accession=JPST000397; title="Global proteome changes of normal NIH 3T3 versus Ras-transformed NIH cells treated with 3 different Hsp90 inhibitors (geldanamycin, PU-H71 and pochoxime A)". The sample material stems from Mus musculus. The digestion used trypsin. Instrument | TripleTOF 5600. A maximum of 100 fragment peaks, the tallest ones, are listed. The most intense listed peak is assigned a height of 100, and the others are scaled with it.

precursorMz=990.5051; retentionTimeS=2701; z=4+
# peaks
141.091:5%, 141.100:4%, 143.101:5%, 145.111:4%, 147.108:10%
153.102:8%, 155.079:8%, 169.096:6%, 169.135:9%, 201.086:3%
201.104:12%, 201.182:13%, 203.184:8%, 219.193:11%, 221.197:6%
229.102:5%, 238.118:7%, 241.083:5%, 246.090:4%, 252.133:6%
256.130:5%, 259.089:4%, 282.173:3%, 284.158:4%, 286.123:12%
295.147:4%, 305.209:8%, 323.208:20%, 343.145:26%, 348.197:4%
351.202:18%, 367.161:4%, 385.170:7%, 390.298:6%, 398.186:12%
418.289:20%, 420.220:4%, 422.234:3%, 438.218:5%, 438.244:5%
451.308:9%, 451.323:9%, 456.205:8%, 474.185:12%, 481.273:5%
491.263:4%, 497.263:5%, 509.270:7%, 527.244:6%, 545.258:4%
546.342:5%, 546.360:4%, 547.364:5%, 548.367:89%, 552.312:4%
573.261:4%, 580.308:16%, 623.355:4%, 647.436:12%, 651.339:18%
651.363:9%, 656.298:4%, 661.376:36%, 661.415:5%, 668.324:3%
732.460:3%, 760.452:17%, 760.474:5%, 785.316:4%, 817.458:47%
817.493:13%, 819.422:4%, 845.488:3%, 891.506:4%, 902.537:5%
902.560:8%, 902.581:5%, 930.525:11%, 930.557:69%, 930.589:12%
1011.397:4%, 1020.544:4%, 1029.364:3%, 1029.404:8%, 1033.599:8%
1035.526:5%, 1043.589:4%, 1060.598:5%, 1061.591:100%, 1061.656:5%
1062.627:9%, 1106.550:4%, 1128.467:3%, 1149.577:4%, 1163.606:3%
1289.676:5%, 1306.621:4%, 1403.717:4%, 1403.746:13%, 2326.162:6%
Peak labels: internal AP-CO at 141.10, internal PG at 155.08, internal AP at 169.10, internal EA at 201.09, internal PAS-H2O at 238.12, internal EE-H2O at 241.08, internal MGG at 246.09, internal PGP at 252.13, internal PAS at 256.13, internal EE at 259.09, internal PVS at 284.16, internal PMG at 286.12, tag ion at 305.21, internal VPGP at 351.20, internal PASE at 385.17, a1 at 390.30, b1 at 418.29, y1 at 451.32, internal PASEA at 456.21, internal PMGGM at 474.19, internal PGPVSA at 509.27, internal PASEAA at 527.24, b2 at 546.36, y2 at 548.37, y3 at 647.44, b3 at 661.38, b4 at 760.45, b5 at 817.46, y5 at 891.51, a6 at 902.56, b6 at 930.56, y6 at 1020.54, a7 at 1033.60, b7-H2O at 1043.59, b7 at 1061.59, y20-NH3 2+ at 1106.55, y7 at 1149.58, y21 2+ at 1163.61, b9 at 1289.68, b11 at 1403.75, y21 at 2326.16
Proposed sequence: (itraq8)-IQDVGLMPMGGMVPGPVSAAAPASEAAEEEDVPK(itraq8)
Probability: 90%
Molecular formula: C157[13C]14H280N42[15N]2O56S3
Monoisotopic mass: 3957.9987 Da
Error: -1.9 ppm
Bond coverage: 16 of 33
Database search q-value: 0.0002
Order not shown by the fragments: P8-M9, M12-V13, P14-A27, E30-D31